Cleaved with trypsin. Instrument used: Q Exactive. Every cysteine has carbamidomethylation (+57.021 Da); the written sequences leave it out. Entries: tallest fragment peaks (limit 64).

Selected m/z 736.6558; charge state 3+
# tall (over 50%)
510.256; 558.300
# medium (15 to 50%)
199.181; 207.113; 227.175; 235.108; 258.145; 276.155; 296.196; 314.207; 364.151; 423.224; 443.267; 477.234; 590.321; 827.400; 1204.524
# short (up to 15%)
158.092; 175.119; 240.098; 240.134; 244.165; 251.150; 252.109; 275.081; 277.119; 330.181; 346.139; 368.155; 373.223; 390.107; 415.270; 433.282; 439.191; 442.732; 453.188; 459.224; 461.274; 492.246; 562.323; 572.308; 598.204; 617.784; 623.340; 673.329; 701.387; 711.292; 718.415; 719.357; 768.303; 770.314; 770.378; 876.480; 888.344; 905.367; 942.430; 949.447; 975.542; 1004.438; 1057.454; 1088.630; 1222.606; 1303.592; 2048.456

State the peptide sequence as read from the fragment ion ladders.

Charge 3+ and m/z 736.6558 put the neutral mass of the precursor at 2206.946 Da.

The y ladder begins at 19.018 (water plus a proton) and is read from the C-terminus:
y1 175.119: +156.101 = R
y(n) 558.300: +383.181 = a gap, not read here
y(n) 673.329: +115.029 = D
y(n) 770.378: +97.049 = P
y(n) 827.400: +57.022 = G
y(n) 942.430: +115.030 = D
y(n) 1057.454: +115.024 = D
y(n) 1204.524: +147.070 = F
y(n) 1303.592: +99.068 = V
Spacing between the final y ion and MH+: 904.36 = a gap, not read here

Take a proton (1.007) as the start and read the b series from the N-terminus:
b2 275.081: +274.074 = perhaps C(+57.02) + N (order unknown)
b3 390.107: +115.026 = D
b5 598.204: +208.097 = perhaps A + H (order unknown)
b6 711.292: +113.088 = L/I
b7 768.303: +57.011 = G
b8 905.367: +137.064 = H
b9 1004.438: +99.071 = V

Putting the steps together: [gap 274.074]D[gap 208.097]LGHVFDDGPD[gap 383.181]R. This is not a full sequence. Mass does not tell L from I, so L stands for either.

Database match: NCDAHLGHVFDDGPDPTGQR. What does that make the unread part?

NC[Carbamidomethyl] weighs 274.074, for the gap of 274.074.
AH weighs 208.096, for the gap of 208.097.
PTGQ weighs 383.180, for the gap of 383.181.
Peptide mass: 2206.945 Da (calculated).

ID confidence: 99%
Peak assignments: {"158.092": "y1-NH3", "175.119": "y1", "275.081": "b2", "390.107": "b3", "453.188": "b8^2", "558.300": "y5", "598.204": "b5", "673.329": "y6", "711.292": "b6", "768.303": "b7", "770.378": "y7", "827.400": "y8", "888.344": "b8-NH3", "905.367": "b8", "942.430": "y9", "1004.438": "b9", "1057.454": "y10", "1204.524": "y11", "1303.592": "y12"}
Likely also present: EQQIVIQSSGGLSK (2+), giving y5 461.274, y9 876.480, y10 975.542, y11 1088.630